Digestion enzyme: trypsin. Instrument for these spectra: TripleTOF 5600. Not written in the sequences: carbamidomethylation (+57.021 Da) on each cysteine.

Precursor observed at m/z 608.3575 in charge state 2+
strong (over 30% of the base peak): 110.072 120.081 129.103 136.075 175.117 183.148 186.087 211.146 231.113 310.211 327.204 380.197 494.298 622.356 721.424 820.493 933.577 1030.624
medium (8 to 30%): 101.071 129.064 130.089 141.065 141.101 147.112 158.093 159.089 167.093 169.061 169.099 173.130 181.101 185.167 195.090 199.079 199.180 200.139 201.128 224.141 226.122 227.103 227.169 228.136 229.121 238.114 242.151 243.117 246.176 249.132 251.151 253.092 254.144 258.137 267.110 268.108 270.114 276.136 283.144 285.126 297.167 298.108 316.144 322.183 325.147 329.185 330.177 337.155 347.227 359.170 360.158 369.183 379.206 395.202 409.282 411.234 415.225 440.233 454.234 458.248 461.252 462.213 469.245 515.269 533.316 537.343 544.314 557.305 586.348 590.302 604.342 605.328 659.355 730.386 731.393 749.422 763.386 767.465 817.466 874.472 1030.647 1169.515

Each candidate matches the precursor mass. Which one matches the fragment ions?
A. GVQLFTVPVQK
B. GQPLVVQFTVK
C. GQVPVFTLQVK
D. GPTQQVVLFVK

Choose B, GQPLVVQFTVK. Match counts for b and y ions: 1 for A, 10 for B, 3 for C and 1 for D.

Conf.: 99%
Matched peaks: {"imm. Q": 101.071, "imm. F": 120.081, "y1-H2O": 129.103, "y1-NH3": 130.089, "y1": 147.112, "a2": 158.093, "b2-NH3": 169.061, "b2": 186.087, "b3": 283.144, "int(PLV)": 310.211, "int(VVQ)": 327.204, "y3": 347.227, "int(PLVV)": 409.282, "y4": 494.298, "int(PLVVQ)": 537.343, "y5-H2O": 604.342, "y5-NH3": 605.328, "y5": 622.356, "y6": 721.424, "y7": 820.493, "y8": 933.577, "y9": 1030.624}